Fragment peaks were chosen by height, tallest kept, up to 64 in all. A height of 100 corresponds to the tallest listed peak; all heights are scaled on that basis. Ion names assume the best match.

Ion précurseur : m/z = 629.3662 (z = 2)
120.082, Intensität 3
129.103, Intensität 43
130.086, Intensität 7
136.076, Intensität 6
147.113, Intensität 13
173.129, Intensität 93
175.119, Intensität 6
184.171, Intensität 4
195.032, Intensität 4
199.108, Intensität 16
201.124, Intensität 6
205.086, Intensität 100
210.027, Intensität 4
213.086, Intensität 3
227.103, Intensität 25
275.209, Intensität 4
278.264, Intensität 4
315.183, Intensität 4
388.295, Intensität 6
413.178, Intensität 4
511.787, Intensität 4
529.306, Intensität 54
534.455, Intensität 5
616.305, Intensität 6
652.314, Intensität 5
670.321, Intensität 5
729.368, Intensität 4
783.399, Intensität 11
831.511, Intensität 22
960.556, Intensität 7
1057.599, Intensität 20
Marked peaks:
147.113 y1
275.209 y2
388.295 y3
831.511 y6
960.556 y7
1057.599 y8
529.306 y8^2
201.124 b2
129.103 y1-H2O
130.086 y1-NH3
173.129 a2
199.108 internal-PE-CO
227.103 internal-PE
315.183 internal-WK
670.321 internal-PEWKE
First choice: SIPEWKELKK
Est. probability: 99%
Theoretical neutral mass: 1256.7129 Da
Mass error: +4.0 ppm
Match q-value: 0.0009
Protein: DNA-directed RNA polymerase subunit Rpo3 (rpo3, Q8U0E4)
Protein's organism: Pyrococcus furiosus
Measured neutral mass: 1256.718 Da
Residues the ladder does not order: S1-I2, W5-E7

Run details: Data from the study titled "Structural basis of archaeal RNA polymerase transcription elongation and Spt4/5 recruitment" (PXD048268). The sample comes from Pyrococcus furiosus. Conditions of this sample: material: His-tag affinity eluate from cell lysate; genotype: His-tagged rpoD (RNA polymerase subunit D); treatment: pulldown bait: His-tagged RNA polymerase; time: 12 hours growth; medium: half-strength SME with yeast extract, peptone, pyruvate; setting: 95 °C, anaerobic. The proteins were cleaved with trypsin. The spectra were recorded on Q Exactive HF.